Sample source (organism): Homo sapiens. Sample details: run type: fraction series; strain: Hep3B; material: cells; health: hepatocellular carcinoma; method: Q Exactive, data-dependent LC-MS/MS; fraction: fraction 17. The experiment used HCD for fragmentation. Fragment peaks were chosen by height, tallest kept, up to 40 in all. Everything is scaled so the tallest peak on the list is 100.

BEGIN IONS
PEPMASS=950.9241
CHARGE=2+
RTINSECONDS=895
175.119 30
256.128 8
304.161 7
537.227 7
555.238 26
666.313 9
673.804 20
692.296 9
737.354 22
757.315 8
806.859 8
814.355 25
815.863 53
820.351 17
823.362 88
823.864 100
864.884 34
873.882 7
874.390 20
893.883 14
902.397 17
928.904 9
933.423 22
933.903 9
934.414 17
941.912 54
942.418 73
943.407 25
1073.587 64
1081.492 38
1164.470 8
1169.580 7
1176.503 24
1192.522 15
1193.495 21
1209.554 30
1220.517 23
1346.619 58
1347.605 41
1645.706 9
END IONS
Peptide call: PGTPSDHQSQEASQFER (confident)
Modified residues: none
Formula: C78H117N25O31
Calculated monoisotopic mass: 1899.8347 Da
Cleavages seen: 10 of 16
Neutral mass: 1899.834 Da
Residues the ladder does not order: P4-D6, S9-E11, S13-F15
Annotation:
  175.119 y1
  304.161 y2
  666.313 y5
  737.354 y6
  1081.492 y9
  1209.554 y10
  1346.619 y11
  673.804 y11(2+)
  1645.706 y14
  823.362 y14(2+)
  873.882 y15(2+)
  902.397 y16(2+)
  256.128 b3
  555.238 b6
  692.296 b7
  820.351 b8
  1164.470 b11
  1192.522 y10-NH3
  814.355 y14-H2O(2+)
  864.884 y15-H2O(2+)
  893.883 y16-NH3(2+)
  537.227 b6-H2O
  941.912 precursor-H2O(2+)
  942.418 precursor-NH3(2+)
  823.864 y14(2+)+i